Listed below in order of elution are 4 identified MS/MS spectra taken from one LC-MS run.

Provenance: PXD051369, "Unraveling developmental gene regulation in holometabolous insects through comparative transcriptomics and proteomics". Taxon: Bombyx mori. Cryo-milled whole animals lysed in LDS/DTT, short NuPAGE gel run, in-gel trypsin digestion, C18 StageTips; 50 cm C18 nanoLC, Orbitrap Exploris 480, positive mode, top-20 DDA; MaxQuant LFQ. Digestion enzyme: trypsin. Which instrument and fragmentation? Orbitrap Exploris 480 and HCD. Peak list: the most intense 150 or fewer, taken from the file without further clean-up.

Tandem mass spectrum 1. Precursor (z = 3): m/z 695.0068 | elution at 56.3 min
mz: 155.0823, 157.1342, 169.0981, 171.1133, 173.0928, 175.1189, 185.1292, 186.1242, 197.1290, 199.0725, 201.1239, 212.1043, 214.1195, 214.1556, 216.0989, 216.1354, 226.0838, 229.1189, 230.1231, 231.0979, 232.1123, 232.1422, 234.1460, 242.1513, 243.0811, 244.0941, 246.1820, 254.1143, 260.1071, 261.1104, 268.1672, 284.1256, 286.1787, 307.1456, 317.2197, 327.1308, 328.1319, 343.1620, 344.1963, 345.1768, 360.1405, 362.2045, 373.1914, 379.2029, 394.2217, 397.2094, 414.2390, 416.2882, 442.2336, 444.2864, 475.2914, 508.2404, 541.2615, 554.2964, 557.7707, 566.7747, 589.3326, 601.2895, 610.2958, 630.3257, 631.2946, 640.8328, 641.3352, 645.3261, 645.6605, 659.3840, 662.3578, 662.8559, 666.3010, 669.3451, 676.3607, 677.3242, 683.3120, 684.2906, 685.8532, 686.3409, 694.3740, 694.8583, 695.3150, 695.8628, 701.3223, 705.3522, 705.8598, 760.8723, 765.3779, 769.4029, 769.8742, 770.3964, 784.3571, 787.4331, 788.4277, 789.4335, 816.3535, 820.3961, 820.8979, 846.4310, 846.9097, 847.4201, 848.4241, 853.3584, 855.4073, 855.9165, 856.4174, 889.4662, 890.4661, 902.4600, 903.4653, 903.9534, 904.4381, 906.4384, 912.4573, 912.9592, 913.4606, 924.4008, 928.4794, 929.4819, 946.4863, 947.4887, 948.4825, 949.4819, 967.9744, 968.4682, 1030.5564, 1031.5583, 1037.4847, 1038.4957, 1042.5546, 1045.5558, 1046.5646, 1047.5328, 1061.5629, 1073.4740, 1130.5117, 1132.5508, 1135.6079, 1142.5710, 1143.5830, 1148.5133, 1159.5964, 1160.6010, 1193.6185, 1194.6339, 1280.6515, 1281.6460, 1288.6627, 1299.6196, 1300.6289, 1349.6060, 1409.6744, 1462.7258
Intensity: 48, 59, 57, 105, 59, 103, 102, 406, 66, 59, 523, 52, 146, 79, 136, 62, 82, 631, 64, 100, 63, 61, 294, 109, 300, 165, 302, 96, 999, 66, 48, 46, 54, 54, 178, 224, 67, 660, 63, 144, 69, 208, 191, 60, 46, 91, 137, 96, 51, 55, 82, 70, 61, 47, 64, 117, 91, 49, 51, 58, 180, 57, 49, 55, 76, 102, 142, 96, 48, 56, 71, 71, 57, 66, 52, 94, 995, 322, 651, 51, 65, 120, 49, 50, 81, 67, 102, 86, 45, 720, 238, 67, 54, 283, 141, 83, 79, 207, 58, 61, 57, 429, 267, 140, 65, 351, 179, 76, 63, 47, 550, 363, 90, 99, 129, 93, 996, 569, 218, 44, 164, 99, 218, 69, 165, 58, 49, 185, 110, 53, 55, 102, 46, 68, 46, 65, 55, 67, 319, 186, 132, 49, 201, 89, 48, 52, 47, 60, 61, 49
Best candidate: MQLATEESYKDPTNIQSK (confidence 99%)
Annotated peaks: 173.0928: y3-17(2+), 216.1354: y2-18, 232.1123: a2, 234.1460: y2, 243.0811: b2-17, 260.1071: b2, 261.1104: b2 iso1, 268.1672: internal-LAT-18, 286.1787: internal-LAT, 344.1963: y3-18, 345.1768: y3-17, 360.1405: internal-TEE, 362.2045: y3, 373.1914: b3, 394.2217: y7(2+), 414.2390: internal-QLAT, 442.2336: internal-KDPT, 475.2914: y4, 508.2404: internal-ESYK, 554.2964: internal-PTNIQ, 589.3326: y5, 640.8328: y11(2+), 641.3352: y11(2+) iso1, 705.3522: y12(2+), 705.8598: y12(2+) iso1, 760.8723: y13-18(2+), 769.8742: y13(2+), 787.4331: y7, 820.3961: y14(2+), 820.8979: y14(2+) iso1, 846.9097: y15-18(2+), 855.9165: y15(2+), 856.4174: y15(2+) iso1, 902.4600: y8, 903.4653: y8 iso1, 912.4573: y16(2+), 912.9592: y16(2+) iso1, 913.4606: y16(2+) iso2, 967.9744: y17-17(2+), 968.4682: y17-17(2+) iso1, 1030.5564: y9, 1031.5583: y9 iso1, 1193.6185: y10, 1280.6515: y11, 1281.6460: y11 iso1

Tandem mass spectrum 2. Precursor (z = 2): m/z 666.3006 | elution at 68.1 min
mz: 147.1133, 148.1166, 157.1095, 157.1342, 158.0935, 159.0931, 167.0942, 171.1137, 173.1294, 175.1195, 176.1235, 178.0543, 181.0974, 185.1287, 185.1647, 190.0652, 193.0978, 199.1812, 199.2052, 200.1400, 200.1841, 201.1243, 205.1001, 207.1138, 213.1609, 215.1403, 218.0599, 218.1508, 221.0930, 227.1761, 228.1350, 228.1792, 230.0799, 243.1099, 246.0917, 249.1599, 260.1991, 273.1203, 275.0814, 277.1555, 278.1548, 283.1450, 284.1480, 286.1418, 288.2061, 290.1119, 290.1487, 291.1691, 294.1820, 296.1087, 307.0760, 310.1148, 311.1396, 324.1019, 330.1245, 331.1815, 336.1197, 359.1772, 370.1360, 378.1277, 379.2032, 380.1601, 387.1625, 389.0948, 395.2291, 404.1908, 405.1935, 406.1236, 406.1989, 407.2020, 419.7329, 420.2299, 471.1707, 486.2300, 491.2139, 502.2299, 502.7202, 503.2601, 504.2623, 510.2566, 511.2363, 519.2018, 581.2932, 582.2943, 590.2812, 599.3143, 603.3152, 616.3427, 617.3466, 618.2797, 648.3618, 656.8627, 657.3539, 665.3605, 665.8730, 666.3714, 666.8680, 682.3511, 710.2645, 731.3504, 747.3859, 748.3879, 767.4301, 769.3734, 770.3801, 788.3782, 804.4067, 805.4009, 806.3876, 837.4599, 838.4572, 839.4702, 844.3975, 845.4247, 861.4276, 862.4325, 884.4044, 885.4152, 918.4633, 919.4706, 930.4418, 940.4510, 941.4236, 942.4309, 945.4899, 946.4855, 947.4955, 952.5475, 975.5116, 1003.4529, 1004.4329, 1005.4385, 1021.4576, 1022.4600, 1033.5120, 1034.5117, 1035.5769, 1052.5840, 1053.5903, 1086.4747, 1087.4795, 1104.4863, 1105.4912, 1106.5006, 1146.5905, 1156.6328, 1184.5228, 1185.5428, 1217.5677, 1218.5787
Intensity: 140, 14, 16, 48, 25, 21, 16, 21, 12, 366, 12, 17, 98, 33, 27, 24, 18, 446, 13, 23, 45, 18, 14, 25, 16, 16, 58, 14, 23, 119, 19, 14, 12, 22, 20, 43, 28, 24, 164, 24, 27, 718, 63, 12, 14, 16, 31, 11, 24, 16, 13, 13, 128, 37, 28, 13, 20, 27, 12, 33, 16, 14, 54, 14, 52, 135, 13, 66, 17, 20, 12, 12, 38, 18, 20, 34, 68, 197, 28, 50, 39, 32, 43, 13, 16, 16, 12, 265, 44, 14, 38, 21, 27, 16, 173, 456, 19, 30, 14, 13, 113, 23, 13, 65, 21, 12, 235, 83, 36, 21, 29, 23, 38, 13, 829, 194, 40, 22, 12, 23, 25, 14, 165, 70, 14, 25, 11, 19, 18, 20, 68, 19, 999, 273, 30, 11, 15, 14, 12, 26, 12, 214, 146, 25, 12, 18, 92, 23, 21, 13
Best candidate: FYC[Carbamidomethyl]GGMLVNDR (confidence 99%)
Annotated peaks: 157.1095: y1-18, 158.0935: y1-17, 175.1195: y1, 176.1235: y1 iso1, 185.1647: internal-LV-28, 190.0652: internal-C[Carbamidomethyl]G-28, 213.1609: internal-LV, 218.0599: internal-C[Carbamidomethyl]G, 230.0799: internal-ND, 246.0917: internal-GGM, 273.1203: y2-17, 275.0814: internal-C[Carbamidomethyl]GG, 283.1450: a2, 284.1480: a2 iso1, 290.1487: y2, 296.1087: internal-YC[Carbamidomethyl]-28, 311.1396: b2, 324.1019: internal-YC[Carbamidomethyl], 359.1772: internal-GGML, 387.1625: y3-17, 404.1908: y3, 405.1935: y3 iso1, 406.1236: internal-C[Carbamidomethyl]GGM, 471.1707: b3, 486.2300: y4-17, 502.2299: y9-18(2+), 502.7202: y9-17(2+), 503.2601: y4, 504.2623: y4 iso1, 511.2363: y9(2+), 599.3143: y5-17, 616.3427: y5, 617.3466: y5 iso1, 747.3859: y6, 748.3879: y6 iso1, 804.4067: y7, 844.3975: y8-17, 861.4276: y8, 862.4325: y8 iso1, 1003.4529: y9-18, 1004.4329: y9-17, 1005.4385: y9-17 iso1, 1021.4576: y9, 1022.4600: y9 iso1, 1184.5228: y10
Likely interfering peptide: IIYGDSTADTFK (2+, m/z 665.83): 147.1133: y1, 227.1761: b2, 294.1820: y2, 395.2291: y3, 510.2566: y4, 581.2932: y5, 769.3734: y7, 884.4044: y8, 941.4236: y9, 1104.4863: y10, 1217.5677: y11

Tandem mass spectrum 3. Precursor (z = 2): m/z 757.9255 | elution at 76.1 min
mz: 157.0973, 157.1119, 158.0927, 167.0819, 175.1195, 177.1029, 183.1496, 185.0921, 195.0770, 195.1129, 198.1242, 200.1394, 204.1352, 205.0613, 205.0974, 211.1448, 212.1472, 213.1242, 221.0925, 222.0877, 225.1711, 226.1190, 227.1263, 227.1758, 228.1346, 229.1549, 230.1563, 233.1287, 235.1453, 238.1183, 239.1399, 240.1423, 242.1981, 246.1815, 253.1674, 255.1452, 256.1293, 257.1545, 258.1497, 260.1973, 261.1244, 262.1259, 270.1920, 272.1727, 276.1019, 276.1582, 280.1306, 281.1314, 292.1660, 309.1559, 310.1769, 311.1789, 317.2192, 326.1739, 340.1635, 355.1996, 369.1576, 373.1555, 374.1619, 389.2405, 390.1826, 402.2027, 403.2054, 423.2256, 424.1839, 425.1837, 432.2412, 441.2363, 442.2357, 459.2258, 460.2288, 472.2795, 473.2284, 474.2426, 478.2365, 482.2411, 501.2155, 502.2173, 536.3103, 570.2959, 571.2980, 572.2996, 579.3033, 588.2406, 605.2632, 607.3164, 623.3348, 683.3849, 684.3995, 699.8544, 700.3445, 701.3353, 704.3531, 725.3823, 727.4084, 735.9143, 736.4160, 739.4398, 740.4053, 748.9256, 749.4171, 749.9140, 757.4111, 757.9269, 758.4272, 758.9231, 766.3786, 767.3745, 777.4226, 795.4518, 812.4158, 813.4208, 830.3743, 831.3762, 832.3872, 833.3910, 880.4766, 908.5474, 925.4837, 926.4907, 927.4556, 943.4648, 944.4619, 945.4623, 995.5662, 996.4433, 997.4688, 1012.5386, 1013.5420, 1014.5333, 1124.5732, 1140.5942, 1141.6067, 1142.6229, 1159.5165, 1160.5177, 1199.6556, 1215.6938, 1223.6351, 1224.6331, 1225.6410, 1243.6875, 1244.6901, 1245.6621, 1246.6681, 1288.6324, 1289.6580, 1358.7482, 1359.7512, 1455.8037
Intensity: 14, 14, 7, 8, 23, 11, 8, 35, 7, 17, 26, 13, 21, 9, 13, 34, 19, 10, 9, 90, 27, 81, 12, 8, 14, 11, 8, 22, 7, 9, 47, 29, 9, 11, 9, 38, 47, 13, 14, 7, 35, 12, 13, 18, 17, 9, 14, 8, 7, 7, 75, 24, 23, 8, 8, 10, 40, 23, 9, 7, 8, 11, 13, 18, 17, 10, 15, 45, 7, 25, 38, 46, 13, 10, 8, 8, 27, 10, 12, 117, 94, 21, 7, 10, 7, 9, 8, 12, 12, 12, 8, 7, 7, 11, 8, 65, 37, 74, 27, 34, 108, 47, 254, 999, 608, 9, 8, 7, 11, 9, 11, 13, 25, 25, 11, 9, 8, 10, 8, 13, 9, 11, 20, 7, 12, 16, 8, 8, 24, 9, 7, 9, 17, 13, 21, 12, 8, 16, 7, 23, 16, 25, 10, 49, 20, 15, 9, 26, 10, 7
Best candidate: RLPSGNIGISFTPR (confidence 99%)
Annotated peaks: 158.0927: y1-17, 175.1195: y1, 242.1981: a2, 253.1674: b2-17, 255.1452: y2-17, 270.1920: b2, 272.1727: y2, 607.3164: y5, 623.3348: y12(2+), 748.9256: parent-18(2+), 749.4171: parent-17(2+), 749.9140: parent-17(2+) iso1, 757.9269: parent(2+), 758.4272: parent(2+) iso1, 758.9231: parent(2+) iso2, 777.4226: y7, 795.4518: b8, 995.5662: b10, 1215.6938: a12, 1243.6875: b12, 1244.6901: b12 iso1, 1245.6621: y12, 1246.6681: y12 iso1, 1358.7482: y13, 1359.7512: y13 iso1

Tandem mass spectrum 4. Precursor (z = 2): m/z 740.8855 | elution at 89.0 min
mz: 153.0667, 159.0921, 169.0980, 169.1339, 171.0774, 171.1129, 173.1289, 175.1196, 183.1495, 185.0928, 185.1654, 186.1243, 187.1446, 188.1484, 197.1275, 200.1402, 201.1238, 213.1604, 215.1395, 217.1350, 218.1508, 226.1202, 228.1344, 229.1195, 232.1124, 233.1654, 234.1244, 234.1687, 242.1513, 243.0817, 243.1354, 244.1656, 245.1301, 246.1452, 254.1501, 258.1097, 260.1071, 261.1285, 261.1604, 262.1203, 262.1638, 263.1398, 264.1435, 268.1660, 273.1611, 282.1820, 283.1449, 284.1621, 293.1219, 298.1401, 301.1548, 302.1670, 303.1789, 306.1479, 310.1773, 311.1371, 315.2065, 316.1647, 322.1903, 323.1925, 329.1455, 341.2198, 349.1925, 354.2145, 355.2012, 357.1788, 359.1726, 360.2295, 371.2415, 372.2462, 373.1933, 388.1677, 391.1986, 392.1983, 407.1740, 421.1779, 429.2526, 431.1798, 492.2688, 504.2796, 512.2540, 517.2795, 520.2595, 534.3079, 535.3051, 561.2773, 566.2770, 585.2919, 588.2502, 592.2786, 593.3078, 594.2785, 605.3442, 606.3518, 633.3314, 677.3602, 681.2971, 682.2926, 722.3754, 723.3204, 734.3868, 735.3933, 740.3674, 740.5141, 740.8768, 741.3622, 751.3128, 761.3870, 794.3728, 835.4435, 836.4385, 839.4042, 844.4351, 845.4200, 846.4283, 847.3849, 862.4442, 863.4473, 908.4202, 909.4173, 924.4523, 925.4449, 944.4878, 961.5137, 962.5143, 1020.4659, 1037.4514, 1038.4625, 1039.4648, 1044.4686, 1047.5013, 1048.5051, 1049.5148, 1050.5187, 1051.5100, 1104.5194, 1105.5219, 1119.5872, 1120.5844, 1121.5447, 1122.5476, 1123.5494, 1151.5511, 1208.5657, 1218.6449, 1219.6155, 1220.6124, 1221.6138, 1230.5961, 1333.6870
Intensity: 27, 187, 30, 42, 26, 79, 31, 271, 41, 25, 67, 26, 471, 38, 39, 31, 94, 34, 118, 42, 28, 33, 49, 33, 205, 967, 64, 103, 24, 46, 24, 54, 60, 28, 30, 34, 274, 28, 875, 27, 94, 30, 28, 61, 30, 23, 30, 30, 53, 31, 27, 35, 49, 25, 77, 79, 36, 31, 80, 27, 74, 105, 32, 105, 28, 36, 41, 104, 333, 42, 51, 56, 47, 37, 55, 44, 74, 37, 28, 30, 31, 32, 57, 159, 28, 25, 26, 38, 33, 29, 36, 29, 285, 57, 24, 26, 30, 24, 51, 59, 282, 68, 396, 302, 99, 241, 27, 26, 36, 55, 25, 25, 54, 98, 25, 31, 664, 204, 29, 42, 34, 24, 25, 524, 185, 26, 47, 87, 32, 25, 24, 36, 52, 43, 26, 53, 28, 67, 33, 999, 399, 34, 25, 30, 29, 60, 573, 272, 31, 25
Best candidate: FLVC[Carbamidomethyl]VQEAYPVR (confidence 99%)
Annotated peaks: 169.1339: internal-PV-28, 175.1196: y1, 185.1654: internal-LV-28, 197.1275: internal-PV, 200.1402: internal-VQ-28, 213.1604: internal-LV, 228.1344: internal-VQ, 232.1124: internal-VC[Carbamidomethyl]-28, 233.1654: a2, 234.1687: a2 iso1, 258.1097: internal-QE, 260.1071: internal-VC[Carbamidomethyl], 261.1604: b2, 262.1638: b2 iso1, 311.1371: internal-QEA-18, 329.1455: internal-QEA, 354.2145: y3-17, 357.1788: internal-VQE, 360.2295: b3, 371.2415: y3, 372.2462: y3 iso1, 373.1933: internal-LVC[Carbamidomethyl], 388.1677: internal-C[Carbamidomethyl]VQ, 492.2688: a4, 517.2795: y4-17, 520.2595: b4, 534.3079: y4, 561.2773: y9(2+), 605.3442: y5, 606.3518: y5 iso1, 734.3868: y6, 735.3933: y6 iso1, 844.4351: y7-18, 845.4200: y7-17, 846.4283: y7-17 iso1, 862.4442: y7, 863.4473: y7 iso1, 944.4878: y8-17, 961.5137: y8, 962.5143: y8 iso1, 1104.5194: y9-17, 1105.5219: y9-17 iso1, 1121.5447: y9, 1122.5476: y9 iso1, 1123.5494: y9 iso2, 1220.6124: y10, 1221.6138: y10 iso1, 1333.6870: y11